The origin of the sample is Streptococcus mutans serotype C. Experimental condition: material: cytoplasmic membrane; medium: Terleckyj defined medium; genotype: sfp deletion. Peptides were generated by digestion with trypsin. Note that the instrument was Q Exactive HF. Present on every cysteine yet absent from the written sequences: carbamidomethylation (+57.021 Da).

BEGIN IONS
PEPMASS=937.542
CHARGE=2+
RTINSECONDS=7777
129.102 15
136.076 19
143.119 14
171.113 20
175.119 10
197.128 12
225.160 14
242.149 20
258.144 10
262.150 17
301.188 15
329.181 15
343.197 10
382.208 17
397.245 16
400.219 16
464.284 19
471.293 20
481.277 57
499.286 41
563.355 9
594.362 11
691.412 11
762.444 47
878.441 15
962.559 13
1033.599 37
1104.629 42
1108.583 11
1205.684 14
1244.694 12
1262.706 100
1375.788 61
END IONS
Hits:
  GLATGVIGTAATVAGAVFAVK 0.99
Modifications: none; Elemental formula: C85H144N22O25; Calculated mass: 1873.0673 Da; Intensity explained: 83%; Bonds covered: 14 of 20; Protein: DUF3042 family protein (IGS65_001280, A0AAX1K322); Species: Streptococcus mutans
Peak annotations: 464.28 [y4]; 563.36 [y5]; 691.41 [y7]; 762.44 [y8]; 962.56 [y10]; 1033.60 [y11]; 1104.63 [y12]; 1205.68 [y13]; 1262.71 [y14]; 1375.79 [y15]; 171.11 [b2]; 242.15 [b3]; 343.20 [b4]; 400.22 [b5]; 499.29 [b6]; 129.10 [y1-H2O]; 1244.69 [y14-H2O]; 382.21 [b5-H2O]; 481.28 [b6-H2O]; 594.36 [b7-H2O]; 143.12 [a2]; 471.29 [a6]; 258.14 [int(TGV)]; 329.18 [int(ATGV)]